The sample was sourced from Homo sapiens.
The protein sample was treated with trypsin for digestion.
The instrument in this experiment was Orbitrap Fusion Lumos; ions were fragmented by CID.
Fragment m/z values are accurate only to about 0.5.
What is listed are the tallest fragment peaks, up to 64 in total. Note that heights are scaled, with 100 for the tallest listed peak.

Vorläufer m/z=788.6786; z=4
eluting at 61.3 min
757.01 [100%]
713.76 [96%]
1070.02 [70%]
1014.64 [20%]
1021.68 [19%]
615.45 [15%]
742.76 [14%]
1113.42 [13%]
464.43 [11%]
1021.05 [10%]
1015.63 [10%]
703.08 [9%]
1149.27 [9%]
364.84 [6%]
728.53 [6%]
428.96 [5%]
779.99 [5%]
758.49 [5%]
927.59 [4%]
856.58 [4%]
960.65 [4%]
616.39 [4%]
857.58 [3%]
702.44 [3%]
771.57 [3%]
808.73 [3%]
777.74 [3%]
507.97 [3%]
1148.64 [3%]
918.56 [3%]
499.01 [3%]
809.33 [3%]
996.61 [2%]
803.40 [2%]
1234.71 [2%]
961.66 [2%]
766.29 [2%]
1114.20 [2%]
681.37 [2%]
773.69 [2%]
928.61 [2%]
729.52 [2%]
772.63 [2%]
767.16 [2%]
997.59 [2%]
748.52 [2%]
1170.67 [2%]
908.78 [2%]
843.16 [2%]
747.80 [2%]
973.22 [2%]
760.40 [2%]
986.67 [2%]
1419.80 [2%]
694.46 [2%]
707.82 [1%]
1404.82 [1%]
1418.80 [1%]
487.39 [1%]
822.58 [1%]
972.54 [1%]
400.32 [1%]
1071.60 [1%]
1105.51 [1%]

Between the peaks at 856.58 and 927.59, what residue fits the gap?
A difference of 71.01 is observed; it matches alanine (A), residue mass 71.04.

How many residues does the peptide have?
It contains 26 residues.

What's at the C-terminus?
R, arginine.

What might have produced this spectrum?
[TMT6plex]-AEGQLQASPPGAAEGHLEK[TMT6plex]PVPEPQR
Confidence: high, 99%

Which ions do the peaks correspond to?
* 400.32 = y3
* 464.43 = b7++
* 487.39 = b3
* 615.45 = b4
* 616.39 = b4 isotope
* 713.76 = y18+++
* 728.53 = b5
* 729.52 = b5 isotope
* 742.76 = y19+++
* 822.58 = y7
* 856.58 = b6
* 908.78 = y14++
* 927.59 = b7
* 928.61 = b7 isotope
* 996.61 = b8-H2O
* 1014.64 = b8
* 1015.63 = b8 isotope
* 1021.05 = y17++
* 1070.02 = y18++
* 1113.42 = y19++
* 1148.64 = y20++